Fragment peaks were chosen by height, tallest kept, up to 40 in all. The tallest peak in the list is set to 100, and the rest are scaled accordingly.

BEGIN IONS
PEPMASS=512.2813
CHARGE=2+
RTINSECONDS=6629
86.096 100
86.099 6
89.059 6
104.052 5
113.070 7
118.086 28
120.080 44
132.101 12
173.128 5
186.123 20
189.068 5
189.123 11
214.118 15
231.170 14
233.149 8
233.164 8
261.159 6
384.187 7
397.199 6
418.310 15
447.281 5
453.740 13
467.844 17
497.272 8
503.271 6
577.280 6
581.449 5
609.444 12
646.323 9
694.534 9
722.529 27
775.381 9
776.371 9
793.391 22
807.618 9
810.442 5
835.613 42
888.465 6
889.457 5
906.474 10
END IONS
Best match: NVTSIMFLV
Probability: 0.80
Observed mass: 1022.548 Da
Assigned peaks: {"86.096": "imm(L/I)", "104.052": "imm(M)", "118.086": "y1", "120.080": "imm(F)", "186.123": "a2", "214.118": "b2", "231.170": "y2", "233.164": "internal FL-CO", "261.159": "internal FL", "384.187": "b4-H2O", "497.272": "b5-H2O", "503.271": "precursor-H2O(2+)", "646.323": "b6", "775.381": "b7-H2O", "776.371": "b7-NH3", "793.391": "b7", "810.442": "y7", "888.465": "b8-H2O", "906.474": "b8"}

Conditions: In terms of species, the sample is from Homo sapiens. Recorded for this sample: run type: fraction series; strain: SK-N-MC expressing HLA-A*02:01; material: cells; health: Ewing sarcoma; treatment: interferon gamma; dose: 100 IU/mL; time: 24 h; extract: HLA class I peptides (bb7.2 immunoprecipitation); fraction: 4. Enzyme: none (no digestion step). Mass spectrometer Orbitrap Fusion, fragmentation HCD.